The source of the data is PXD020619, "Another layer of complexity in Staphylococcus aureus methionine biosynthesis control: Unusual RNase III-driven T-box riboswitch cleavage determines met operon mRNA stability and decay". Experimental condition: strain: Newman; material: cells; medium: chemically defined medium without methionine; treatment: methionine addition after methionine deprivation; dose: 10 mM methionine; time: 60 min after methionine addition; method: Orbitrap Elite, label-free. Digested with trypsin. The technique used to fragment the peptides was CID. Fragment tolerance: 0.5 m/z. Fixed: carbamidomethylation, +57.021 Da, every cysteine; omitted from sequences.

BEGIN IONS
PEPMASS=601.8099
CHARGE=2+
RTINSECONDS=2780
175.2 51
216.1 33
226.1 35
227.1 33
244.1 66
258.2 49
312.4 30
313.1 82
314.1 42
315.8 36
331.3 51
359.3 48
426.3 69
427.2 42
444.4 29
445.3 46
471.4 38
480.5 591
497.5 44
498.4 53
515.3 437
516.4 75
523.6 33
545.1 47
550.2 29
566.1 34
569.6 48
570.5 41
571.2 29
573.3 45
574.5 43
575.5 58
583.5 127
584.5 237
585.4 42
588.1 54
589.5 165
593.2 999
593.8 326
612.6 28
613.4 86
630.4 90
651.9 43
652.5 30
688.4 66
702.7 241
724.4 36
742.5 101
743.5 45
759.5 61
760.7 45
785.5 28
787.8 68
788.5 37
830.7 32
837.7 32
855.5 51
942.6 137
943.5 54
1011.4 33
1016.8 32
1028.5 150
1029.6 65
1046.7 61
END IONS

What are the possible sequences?
NESLEDALRR
Match confidence: 99%

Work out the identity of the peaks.
y1+ 175.2, a2+ 216.1, b2-H2O+ 226.1, b2+ 244.1, b3-H2O+ 313.1, y5++ 315.8, y3+ 444.4, y8++ 480.5, y4-H2O+ 497.5, y4-NH3+ 498.4, y4+ 515.3, y4+ 13C 516.4, b5+ 573.3, p-H2O++ 593.2, y5-NH3+ 613.4, y5+ 630.4, b6+ 688.4, y8-NH3+ 942.6, y8-NH3+ 13C 943.5, b9+ 1028.5, b9+ 13C 1029.6

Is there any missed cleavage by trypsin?
The missed-cleavage count is 1, with no cut after R9.

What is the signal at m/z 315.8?
For m/z 315.8, the assignment is y5++: the last 5 residues (DALRR), charge 2+.